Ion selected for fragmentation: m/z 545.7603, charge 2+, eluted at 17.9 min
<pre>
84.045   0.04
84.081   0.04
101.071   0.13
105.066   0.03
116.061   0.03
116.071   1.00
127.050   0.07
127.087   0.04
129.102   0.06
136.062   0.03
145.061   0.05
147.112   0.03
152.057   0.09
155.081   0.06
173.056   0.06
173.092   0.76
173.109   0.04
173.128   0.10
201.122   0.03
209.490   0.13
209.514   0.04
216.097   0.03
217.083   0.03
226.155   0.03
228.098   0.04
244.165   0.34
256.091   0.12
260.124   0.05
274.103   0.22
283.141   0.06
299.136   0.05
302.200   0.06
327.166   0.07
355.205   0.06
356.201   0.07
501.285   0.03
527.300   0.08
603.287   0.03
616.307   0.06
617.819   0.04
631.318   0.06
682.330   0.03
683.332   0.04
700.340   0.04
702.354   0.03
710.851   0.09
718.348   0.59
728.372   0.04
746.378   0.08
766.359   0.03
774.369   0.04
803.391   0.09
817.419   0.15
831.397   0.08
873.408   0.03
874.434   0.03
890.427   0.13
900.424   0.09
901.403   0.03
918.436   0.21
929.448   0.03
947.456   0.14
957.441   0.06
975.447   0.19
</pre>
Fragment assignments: 116.071 (y1) | 173.092 (y2) | 260.124 (y3) | 631.318 (y7) | 718.348 (y8) | 817.419 (y9) | 173.056 (b2) | 274.103 (b3) | 616.307 (b6) | 774.369 (b8) | 831.397 (b9) | 918.436 (b10) | 975.447 (b11) | 155.081 (y2-H2O) | 299.136 (y4-H2O) | 700.340 (y8-H2O) | 256.091 (b3-H2O) | 900.424 (b10-H2O) | 901.403 (b10-NH3) | 957.441 (b11-H2O) | 145.061 (a2) | 746.378 (a8) | 947.456 (a11) | 173.128 (int TV-CO) | 201.122 (int TV) | 216.097 (int GTG) | 217.083 (int DT)
Rank 1: GDTVSRGTGSGP - almost certain
Mods: none | Molecular formula: C42H71N15O19 | Calculated monoisotopic mass: 1089.5051 Da | Precursor error: +0.9 ppm | Neutral mass: 1089.506 Da | Specificity: one end was not made by the enzyme

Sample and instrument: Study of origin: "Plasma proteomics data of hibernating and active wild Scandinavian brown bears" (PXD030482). The sample was sourced from Ursus arctos arctos. Plasma proteomics of wild subadult Scandinavian brown bears sampled during hibernation (winter) and in the active state (summer). Paired winter and summer samples from the same bears allow identification of proteins linked to hibernation physiology. Recorded for this sample: material: blood plasma (EDTA); extract: 50K MWCO filter permeate. Digestion: trypsin. MS instrument: Q Exactive HF | fragmentation: HCD.